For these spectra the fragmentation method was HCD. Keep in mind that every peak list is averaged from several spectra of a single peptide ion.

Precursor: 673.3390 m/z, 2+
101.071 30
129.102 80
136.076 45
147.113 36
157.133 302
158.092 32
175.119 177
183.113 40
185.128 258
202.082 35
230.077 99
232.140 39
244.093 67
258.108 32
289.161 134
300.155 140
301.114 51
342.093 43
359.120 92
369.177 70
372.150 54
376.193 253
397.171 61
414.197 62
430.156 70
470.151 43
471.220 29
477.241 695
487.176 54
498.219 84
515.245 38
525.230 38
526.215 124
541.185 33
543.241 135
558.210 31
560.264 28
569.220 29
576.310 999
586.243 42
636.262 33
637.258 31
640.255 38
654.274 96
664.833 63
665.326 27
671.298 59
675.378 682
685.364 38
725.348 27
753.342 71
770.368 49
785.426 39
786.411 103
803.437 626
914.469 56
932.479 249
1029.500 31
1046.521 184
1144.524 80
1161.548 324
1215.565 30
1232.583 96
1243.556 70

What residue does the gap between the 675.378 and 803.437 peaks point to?
The spacing comes out at 128.059. That corresponds to glutamine (Q), residue mass 128.059.

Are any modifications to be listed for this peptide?
Nope.

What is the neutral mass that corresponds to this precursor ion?
1344.663 Da; that is (m/z − 1.00728) times 2.

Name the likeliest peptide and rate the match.
1. LADNEQVVTSGGR, 99%

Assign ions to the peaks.
175.119 = y1 +R, 232.140 = y2 +G, 289.161 = y3 +G, 376.193 = y4 +S, 477.241 = y5 +T, 576.310 = y6 +V, 675.378 = y7 +V, 803.437 = y8 +Q, 932.479 = y9 +E, 1046.521 = y10 +N, 1161.548 = y11 +D, 1232.583 = y12 +A, 185.128 = b2 +LA, 300.155 = b3 +D, 414.197 = b4 +N, 543.241 = b5 +E, 671.298 = b6 +Q, 770.368 = b7 +V, 158.092 = y1-17, 785.426 = y8-18, 786.411 = y8-17, 914.469 = y9-18, 1029.500 = y10-17, 1144.524 = y11-17, 1215.565 = y12-17, 397.171 = b4-17, 525.230 = b5-18, 526.215 = b5-17, 654.274 = b6-17, 753.342 = b7-17, 157.133 = a2, 515.245 = a5, 202.082 = internal SGG, 230.077 = internal DN, 244.093 = internal NE, 258.108 = internal EQ, 301.114 = internal ADN, 359.120 = internal DNE, 372.150 = internal NEQ, 430.156 = internal ADNE, 471.220 = internal NEQV, 487.176 = internal DNEQ, 101.071 = imm. Q

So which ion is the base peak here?
What appears at m/z 576.310 is y6, namely the last 6 residues (VTSGGR), charge 1+.

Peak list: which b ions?
b2, b3, b4, b5, b6 and b7.

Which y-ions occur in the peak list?
y1, y2, y3, y4, y5, y6, y7, y8, y9, y10, y11 and y12.